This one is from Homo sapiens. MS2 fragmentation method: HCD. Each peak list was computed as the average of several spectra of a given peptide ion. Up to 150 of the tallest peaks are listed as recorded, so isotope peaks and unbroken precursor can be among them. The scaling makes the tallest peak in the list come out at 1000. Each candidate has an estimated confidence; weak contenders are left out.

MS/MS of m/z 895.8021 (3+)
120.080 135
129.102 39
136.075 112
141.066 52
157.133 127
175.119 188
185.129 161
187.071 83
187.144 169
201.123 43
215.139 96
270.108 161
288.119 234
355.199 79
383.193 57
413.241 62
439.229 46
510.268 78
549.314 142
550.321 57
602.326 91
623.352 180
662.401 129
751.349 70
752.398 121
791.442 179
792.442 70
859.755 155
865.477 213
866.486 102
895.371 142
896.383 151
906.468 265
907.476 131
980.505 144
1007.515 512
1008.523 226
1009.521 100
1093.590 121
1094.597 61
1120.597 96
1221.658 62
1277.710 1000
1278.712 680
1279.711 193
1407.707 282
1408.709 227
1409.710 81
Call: LRDYQELM[Oxidation]NTKLALDLEIATYR
Probability correct: 0.90
Elemental formula: C118H193N31O38S; Calculated monoisotopic mass: 2684.3844 Da; Explained intensity: 42%; Bonds covered: 9 of 21; Protein's organism: Homo sapiens; Residues the ladder does not order: L1-K11, L12-A13, T20-Y21
Ions assigned: 175.119: y1 | 439.229: y3 | 510.268: y4 | 623.352: y5 | 752.398: y6 | 865.477: y7 | 980.505: y8 | 1093.590: y9 | 1277.710: y11 | 413.241: LALD internal | 136.075: imm. Y | 866.486: y7 isotope | 1094.597: y9 isotope | 1278.712: y11 isotope | 1279.711: y11 2nd isotope